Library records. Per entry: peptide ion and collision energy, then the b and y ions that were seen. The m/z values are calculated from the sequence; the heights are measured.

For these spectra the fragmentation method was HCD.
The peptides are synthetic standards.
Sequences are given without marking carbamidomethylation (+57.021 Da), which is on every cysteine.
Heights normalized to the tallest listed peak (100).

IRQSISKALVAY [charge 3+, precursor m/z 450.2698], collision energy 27
182.081 : 100 (y1)
253.118 : 11 (y2)
270.192 : 1 (b2)
398.251 : 2 (b3)
407.251 : 1 (b7^2+)
442.769 : 8 (b8^2+)
485.283 : 3 (b4)
499.311 : 10 (b9^2+)
548.846 : 7 (b10^2+)
584.364 : 5 (b11^2+)
598.367 : 11 (b5)
685.399 : 6 (b6)
751.435 : 2 (y7)
813.494 : 3 (b7)
884.531 : 3 (b8)

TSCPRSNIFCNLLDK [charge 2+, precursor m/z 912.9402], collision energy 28
147.113 : 47 (y1)
262.140 : 100 (y2)
375.224 : 59 (y3)
488.308 : 24 (y4)
602.351 : 15 (y5)
612.268 : 13 (b10^2+)
669.290 : 51 (b11^2+)
725.832 : 80 (b12^2+)
738.885 : 26 (y12^2+)
762.381 : 24 (y6)
782.374 : 14 (b13^2+)
818.900 : 22 (y13^2+)
839.887 : 30 (b14^2+)
909.450 : 25 (y7)
916.431 : 43 (b8)
1063.499 : 43 (b9)
1223.530 : 30 (b10)
1337.573 : 24 (b11)
1450.657 : 48 (b12)
1563.741 : 57 (b13)
1678.768 : 50 (b14)

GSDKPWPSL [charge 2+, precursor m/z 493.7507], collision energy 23
132.102 : 24 (y1)
145.061 : 10 (b2)
219.134 : 6 (y2)
260.088 : 1 (b3)
316.187 : 69 (y3)
336.161 : 2 (b6^2+)
384.687 : 28 (b7^2+)
388.183 : 5 (b4)
428.203 : 20 (b8^2+)
465.240 : 4 (y8^2+)
485.235 : 33 (b5)
502.266 : 2 (y4)
599.319 : 8 (y5)
671.315 : 100 (b6)
727.414 : 5 (y6)
768.367 : 4 (b7)
842.441 : 22 (y7)
855.400 : 33 (b8)

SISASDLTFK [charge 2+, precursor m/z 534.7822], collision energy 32
147.113 : 4 (y1)
201.123 : 45 (b2)
288.155 : 6 (b3)
294.181 : 11 (y2)
355.690 : 1 (y6^2+)
359.193 : 1 (b4)
391.208 : 1 (y7^2+)
395.229 : 16 (y3)
434.724 : 1 (y8^2+)
446.225 : 2 (b5)
491.266 : 1 (y9^2+)
508.313 : 10 (y4)
623.340 : 4 (y5)
710.372 : 19 (y6)
781.409 : 12 (y7)
868.441 : 100 (y8)
981.525 : 1 (y9)

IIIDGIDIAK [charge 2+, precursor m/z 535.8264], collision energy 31
147.113 : 6 (y1)
218.150 : 4 (y2)
227.175 : 64 (b2)
331.234 : 8 (y3)
340.259 : 2 (b3)
422.742 : 4 (y8^2+)
446.261 : 8 (y4)
455.286 : 1 (b4)
479.284 : 1 (y9^2+)
512.308 : 1 (b5)
559.345 : 1 (y5)
616.366 : 24 (y6)
731.393 : 37 (y7)
740.419 : 1 (b7)
844.477 : 100 (y8)
957.562 : 10 (y9)

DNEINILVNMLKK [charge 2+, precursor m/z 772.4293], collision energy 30
147.113 : 27 (y1)
230.077 : 45 (b2)
359.120 : 100 (b3)
388.292 : 10 (y3)
472.204 : 27 (b4)
586.247 : 13 (b5)
593.373 : 10 (y10^2+)
633.375 : 19 (y5)
699.331 : 19 (b6)
732.444 : 25 (y6)
845.528 : 71 (y7)
958.612 : 24 (y8)
1072.655 : 93 (y9)
1185.739 : 22 (y10)
1314.781 : 9 (y11)

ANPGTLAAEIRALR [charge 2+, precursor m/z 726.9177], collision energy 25
175.119 : 37 (y1)
186.087 : 6 (b2)
359.240 : 8 (y3)
441.209 : 3 (b5)
450.275 : 2 (y8^2+)
506.817 : 3 (y9^2+)
554.293 : 5 (b6)
625.330 : 7 (b7)
628.425 : 22 (y5)
634.378 : 100 (y12^2+)
691.399 : 8 (y13^2+)
757.468 : 4 (y6)
825.410 : 9 (b9)
828.505 : 5 (y7)
899.542 : 8 (y8)
1012.626 : 4 (y9)
1094.595 : 5 (b11)
1113.674 : 3 (y10)
1165.632 : 4 (b12)
1267.748 : 3 (y12)
1278.716 : 26 (b13)

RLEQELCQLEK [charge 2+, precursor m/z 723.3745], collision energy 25
147.113 : 65 (y1)
270.192 : 6 (b2)
276.155 : 53 (y2)
385.214 : 7 (b6^2+)
389.239 : 29 (y3)
399.235 : 20 (b3)
465.229 : 18 (b7^2+)
517.298 : 7 (y4)
527.294 : 8 (b4)
529.258 : 24 (b8^2+)
585.800 : 35 (b9^2+)
650.322 : 16 (b10^2+)
656.336 : 26 (b5)
677.329 : 17 (y5)
769.420 : 54 (b6)
790.413 : 16 (y6)
919.455 : 5 (y7)
929.451 : 32 (b7)
1047.514 : 12 (y8)
1057.510 : 69 (b8)
1170.594 : 69 (b9)
1289.641 : 8 (y10)
1299.636 : 100 (b10)

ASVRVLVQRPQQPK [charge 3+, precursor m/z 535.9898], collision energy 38
147.113 : 34 (y1)
159.076 : 9 (b2)
207.627 : 2 (b4^2+)
244.166 : 83 (y2)
257.161 : 3 (b5^2+)
258.145 : 2 (b3)
299.171 : 4 (y5^2+)
313.703 : 5 (b6^2+)
363.237 : 2 (b7^2+)
372.224 : 3 (y3)
377.222 : 1 (y6^2+)
414.246 : 15 (b4)
427.266 : 1 (b8^2+)
441.251 : 1 (y7^2+)
490.785 : 3 (y8^2+)
500.283 : 1 (y4)
505.317 : 32 (b9^2+)
513.314 : 15 (b5)
547.327 : 7 (y9^2+)
553.843 : 6 (b10^2+)
596.862 : 10 (y10^2+)
597.336 : 17 (y5)
617.873 : 97 (b11^2+)
626.398 : 100 (b6)
674.912 : 2 (y11^2+)
681.902 : 90 (b12^2+)
724.446 : 3 (y12^2+)
725.467 : 16 (b7)
730.428 : 3 (b13^2+)
753.437 : 3 (y6)
767.962 : 4 (y13^2+)
853.525 : 5 (b8)
881.495 : 4 (y7)
980.564 : 3 (y8)
1009.627 : 1 (b9)
1093.648 : 2 (y9)
1192.716 : 1 (y10)
1234.738 : 1 (b11)